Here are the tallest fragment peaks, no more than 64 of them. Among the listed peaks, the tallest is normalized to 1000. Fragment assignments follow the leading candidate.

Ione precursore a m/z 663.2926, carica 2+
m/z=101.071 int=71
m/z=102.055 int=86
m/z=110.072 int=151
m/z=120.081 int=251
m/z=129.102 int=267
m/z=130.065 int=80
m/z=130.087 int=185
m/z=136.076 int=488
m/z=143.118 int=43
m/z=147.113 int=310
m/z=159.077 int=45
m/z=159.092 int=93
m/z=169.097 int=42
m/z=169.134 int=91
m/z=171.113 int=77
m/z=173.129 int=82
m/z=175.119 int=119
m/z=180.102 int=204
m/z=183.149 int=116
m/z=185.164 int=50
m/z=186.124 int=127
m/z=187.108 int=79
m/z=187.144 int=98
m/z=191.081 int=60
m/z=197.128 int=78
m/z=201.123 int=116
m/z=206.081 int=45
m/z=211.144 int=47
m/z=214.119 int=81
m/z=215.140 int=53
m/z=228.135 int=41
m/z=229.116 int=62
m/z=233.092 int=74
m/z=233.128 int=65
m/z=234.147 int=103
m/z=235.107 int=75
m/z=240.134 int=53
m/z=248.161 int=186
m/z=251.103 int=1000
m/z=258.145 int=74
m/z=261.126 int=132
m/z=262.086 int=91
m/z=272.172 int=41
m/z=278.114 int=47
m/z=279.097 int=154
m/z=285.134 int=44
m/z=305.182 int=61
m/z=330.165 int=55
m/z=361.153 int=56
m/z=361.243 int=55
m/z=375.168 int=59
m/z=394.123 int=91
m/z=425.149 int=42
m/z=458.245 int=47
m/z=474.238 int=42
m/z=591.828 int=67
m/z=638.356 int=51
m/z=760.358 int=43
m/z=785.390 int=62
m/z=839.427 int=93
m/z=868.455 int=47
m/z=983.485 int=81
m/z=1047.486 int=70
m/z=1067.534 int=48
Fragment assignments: F immonium = 120.081, y1-H2O = 129.102, y1-NH3 = 130.087, Y immonium = 136.076, y1 = 147.113, int. IT-CO = 187.144, int. IT-H2O = 197.128, int. IT = 215.140, y2 = 248.161, a2 = 251.103, int. M(+15.99)N = 262.086, int. NY = 278.114, b2 = 279.097, y3 = 361.243, b3 = 394.123, int. M(+15.99)NY = 425.149, y5 = 638.356, y6 = 785.390, y7-CH4SO = 868.455, y8-CH4SO = 983.485, y8 = 1047.486
Likeliest peptide: DYDFM(+15.99)NYITK
Chance of being right: 99%
Mods: oxidation on M5; Molecular formula: C60H84N12O20S; Intensity explained: 53%; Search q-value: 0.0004; From protein: VWFA domain-containing protein (CELE_T19D12.4, O76836); Protein positions: 801-810; Taxon: Caenorhabditis elegans; Observed mass: 1324.571 Da

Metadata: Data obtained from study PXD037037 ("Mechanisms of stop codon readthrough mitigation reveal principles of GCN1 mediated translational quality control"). The study covers Caenorhabditis elegans and Homo sapiens. The proteins underwent trypsin digestion. Fragmentation by HCD; spectra measured on Q Exactive HF.